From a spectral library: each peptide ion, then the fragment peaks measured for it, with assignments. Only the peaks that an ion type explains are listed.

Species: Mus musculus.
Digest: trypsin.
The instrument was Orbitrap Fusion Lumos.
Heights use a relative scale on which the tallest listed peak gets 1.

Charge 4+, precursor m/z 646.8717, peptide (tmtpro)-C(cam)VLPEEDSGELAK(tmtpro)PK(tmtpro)
<peaks>
Masse 102.055 Int. 0.09 "imm. E"
Masse 187.071 Int. 0.05 "GE internal"
Masse 199.109 Int. 0.16 "PE-CO internal"
Masse 227.104 Int. 0.29 "PE internal"
Masse 274.691 Int. 0.09 "y2(2+)"
Masse 305.216 Int. 0.37 "whole tag"
Masse 356.147 Int. 0.16 "PEE internal"
Masse 451.322 Int. 0.44 "y1"
Masse 465.248 Int. 0.56 "b1"
Masse 471.175 Int. 0.21 "PEED internal"
Masse 490.844 Int. 0.13 "y3(2+)"
Masse 504.350 Int. 0.09 "AK(tmtpro) internal"
Masse 526.360 Int. 0.21 "y4(2+)"
Masse 536.324 Int. 0.16 "a2"
Masse 548.375 Int. 0.94 "y2"
Masse 558.204 Int. 0.05 "PEEDS internal"
Masse 564.315 Int. 0.71 "b2"
Masse 582.910 Int. 0.09 "y5(2+)"
Masse 617.432 Int. 0.08 "LAK(tmtpro) internal"
Masse 649.402 Int. 0.10 "a3"
Masse 675.939 Int. 0.06 "y7(2+)"
Masse 677.400 Int. 1.00 "b3"
Masse 719.449 Int. 0.06 "y8(2+)"
Masse 903.502 Int. 0.07 "b5"
Masse 1147.560 Int. 0.04 "b7"
</peaks>
Posterior probability: 0.99

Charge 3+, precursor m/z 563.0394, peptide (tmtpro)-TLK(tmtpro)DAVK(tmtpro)
<peaks>
Masse 305.217 Int. 0.57 "whole tag"
Masse 406.264 Int. 0.22 "b1"
Masse 451.322 Int. 1.00 "y1"
Masse 519.350 Int. 0.26 "b2"
Masse 533.842 Int. 0.31 "b4(2+)"
Masse 550.387 Int. 0.20 "y2"
Masse 569.359 Int. 0.16 "b5(2+)"
Masse 618.903 Int. 0.15 "b6(2+)"
Masse 621.426 Int. 0.50 "y3"
Masse 736.446 Int. 0.16 "y4"
</peaks>
Posterior probability: 0.99

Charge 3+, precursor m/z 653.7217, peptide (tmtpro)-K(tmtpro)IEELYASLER
<peaks>
Masse 102.055 Int. 0.21 "imm. E"
Masse 136.076 Int. 0.35 "imm. Y"
Masse 158.093 Int. 0.20 "y1-NH3"
Masse 175.120 Int. 1.00 "y1"
Masse 369.264 Int. 0.25 "b1(2+)"
Masse 554.844 Int. 0.21 "b4(2+)"
Masse 611.393 Int. 0.16 "b5(2+)"
Masse 762.955 Int. 0.17 "b8-H2O(2+)"
Masse 851.466 Int. 0.15 "y7"
Masse 1222.646 Int. 0.25 "y10"
</peaks>
Posterior probability: 0.99

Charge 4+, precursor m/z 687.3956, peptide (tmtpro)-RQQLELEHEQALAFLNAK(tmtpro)
<peaks>
Masse 101.071 Int. 0.10 "imm. Q"
Masse 102.056 Int. 0.06 "imm. E"
Masse 110.072 Int. 0.40 "imm. H"
Masse 120.081 Int. 0.21 "imm. F"
Masse 305.215 Int. 0.08 "whole tag"
Masse 395.172 Int. 0.04 "HEQ internal"
Masse 446.921 Int. 0.27 "b8(3+)"
Masse 451.322 Int. 0.37 "y1"
Masse 480.286 Int. 0.06 "b5(2+)"
Masse 489.936 Int. 0.41 "b9(3+)"
Masse 522.359 Int. 0.27 "y2"
Masse 532.622 Int. 1.00 "b10(3+)"
Masse 536.827 Int. 0.08 "b6(2+)"
Masse 556.302 Int. 0.76 "b11(3+)"
Masse 593.995 Int. 0.07 "b12(3+)"
Masse 601.349 Int. 0.66 "b7(2+)"
Masse 617.675 Int. 0.08 "b13(3+)"
Masse 619.378 Int. 0.06 "y3-NH3"
Masse 636.402 Int. 0.34 "y3"
Masse 669.876 Int. 0.28 "b8(2+)"
Masse 734.400 Int. 0.37 "b9(2+)"
Masse 749.492 Int. 0.09 "y4"
Masse 798.432 Int. 0.23 "b10(2+)"
Masse 833.949 Int. 0.17 "b11(2+)"
Masse 890.495 Int. 0.05 "b12(2+)"
Masse 896.558 Int. 0.06 "y5"
Masse 1072.648 Int. 0.03 "b6"
Masse 1173.693 Int. 0.04 "a7"
Masse 1201.691 Int. 0.10 "b7"
</peaks>
Posterior probability: 0.99

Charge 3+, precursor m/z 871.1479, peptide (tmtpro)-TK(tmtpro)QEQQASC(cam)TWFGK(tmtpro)
<peaks>
Masse 305.214 Int. 0.39 "whole tag"
Masse 419.791 Int. 0.09 "b2(2+)"
Masse 451.323 Int. 1.00 "y1"
Masse 508.346 Int. 0.71 "y2"
Masse 612.368 Int. 0.23 "b5(2+)"
Masse 655.412 Int. 0.57 "y3"
Masse 676.398 Int. 0.21 "b6(2+)"
Masse 711.916 Int. 0.18 "b7(2+)"
Masse 712.422 Int. 0.24 "b7(2+) M+1"
Masse 746.423 Int. 0.10 "b8-H2O(2+)"
Masse 755.437 Int. 0.08 "b8(2+)"
Masse 835.453 Int. 0.10 "b9(2+)"
Masse 841.490 Int. 0.24 "y4"
Masse 942.538 Int. 0.12 "y5"
Masse 966.635 Int. 0.10 "b3"
Masse 1095.661 Int. 0.11 "b4"
Masse 1189.613 Int. 0.13 "y7"
</peaks>
Posterior probability: 0.99